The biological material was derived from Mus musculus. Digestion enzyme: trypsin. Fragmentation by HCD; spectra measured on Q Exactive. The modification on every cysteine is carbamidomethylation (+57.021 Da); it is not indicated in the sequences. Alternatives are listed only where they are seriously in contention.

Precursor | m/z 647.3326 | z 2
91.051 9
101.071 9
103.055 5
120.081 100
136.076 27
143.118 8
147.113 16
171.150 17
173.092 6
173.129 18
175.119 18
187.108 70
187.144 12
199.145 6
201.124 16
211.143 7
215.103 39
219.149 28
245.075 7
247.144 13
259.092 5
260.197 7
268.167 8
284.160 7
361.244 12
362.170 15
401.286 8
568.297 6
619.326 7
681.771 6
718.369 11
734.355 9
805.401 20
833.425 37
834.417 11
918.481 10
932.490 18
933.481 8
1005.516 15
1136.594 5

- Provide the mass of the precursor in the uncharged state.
  By the relation M = (m/z − 1.00728) × 2, M is 1292.651 Da.

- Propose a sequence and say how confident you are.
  {"DVFVVDEETLK": 0.99}

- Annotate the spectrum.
  Imm-F = 120.081 | y1 = 147.113 | internal VV-CO = 171.150 | a2 = 187.108 | internal VV = 199.145 | b2 = 215.103 | internal VF-CO = 219.149 | internal DE = 245.075 | internal VF = 247.144 | internal EE = 259.092 | y2 = 260.197 | y3 = 361.244 | b3 = 362.170 | y5 = 619.326 | y6 = 734.355 | y7 = 833.425 | y8 = 932.490

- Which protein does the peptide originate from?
  UDP-N-acetylglucosamine transferase subunit ALG13 (Alg13, Q9D8C3), residues 366 to 376.

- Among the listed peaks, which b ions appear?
  b2 and b3.

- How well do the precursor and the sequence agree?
  Using the theoretical m/z of 647.3323, one obtains an error of +0.5 ppm.